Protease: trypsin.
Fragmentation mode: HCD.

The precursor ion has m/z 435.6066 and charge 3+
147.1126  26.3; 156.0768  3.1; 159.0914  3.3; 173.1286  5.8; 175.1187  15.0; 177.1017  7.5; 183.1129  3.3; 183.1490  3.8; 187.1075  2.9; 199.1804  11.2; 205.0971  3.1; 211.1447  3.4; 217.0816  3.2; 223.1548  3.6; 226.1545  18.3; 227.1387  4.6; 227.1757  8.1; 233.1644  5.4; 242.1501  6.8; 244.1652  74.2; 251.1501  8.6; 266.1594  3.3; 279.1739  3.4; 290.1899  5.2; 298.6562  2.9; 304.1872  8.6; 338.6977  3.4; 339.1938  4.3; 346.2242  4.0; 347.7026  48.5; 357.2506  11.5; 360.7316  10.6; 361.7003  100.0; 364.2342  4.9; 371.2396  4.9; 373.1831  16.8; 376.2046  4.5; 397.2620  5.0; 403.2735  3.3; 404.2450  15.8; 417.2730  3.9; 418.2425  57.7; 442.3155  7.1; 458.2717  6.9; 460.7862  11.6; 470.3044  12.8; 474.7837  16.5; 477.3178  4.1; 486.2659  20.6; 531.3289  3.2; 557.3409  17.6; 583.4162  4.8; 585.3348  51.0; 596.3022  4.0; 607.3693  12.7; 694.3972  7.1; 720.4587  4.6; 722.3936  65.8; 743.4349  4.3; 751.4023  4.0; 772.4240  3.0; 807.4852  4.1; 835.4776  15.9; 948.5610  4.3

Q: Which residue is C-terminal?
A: The residue is lysine (K).

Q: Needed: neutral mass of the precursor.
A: A neutral mass of 1303.798 Da follows from (m/z − 1.00728) × 3.

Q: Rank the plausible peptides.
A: DTRLVHLILPK, 0.99

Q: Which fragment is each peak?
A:
361.70 b6++
244.17 y2+
722.39 b6+
418.24 b7++
585.33 b5+
147.11 y1+
486.27 b4+
226.15 y2-H2O+
557.34 a5+
373.18 b3+
474.78 b8++
835.48 b7+
470.30 internal TRLV
357.25 y3+
199.18 internal LI-CO
251.15 internal HL
227.18 internal LI
694.40 a6+
458.27 a4+
397.26 y10+++
364.23 internal HLI
371.24 internal TRL
583.42 y5+
227.14 y2-NH3+
948.56 b8+
807.49 a7+
477.32 internal HLIL
183.15 internal LP-CO
223.15 internal HL-CO
211.14 internal LP
531.33 b9++
217.08 b2+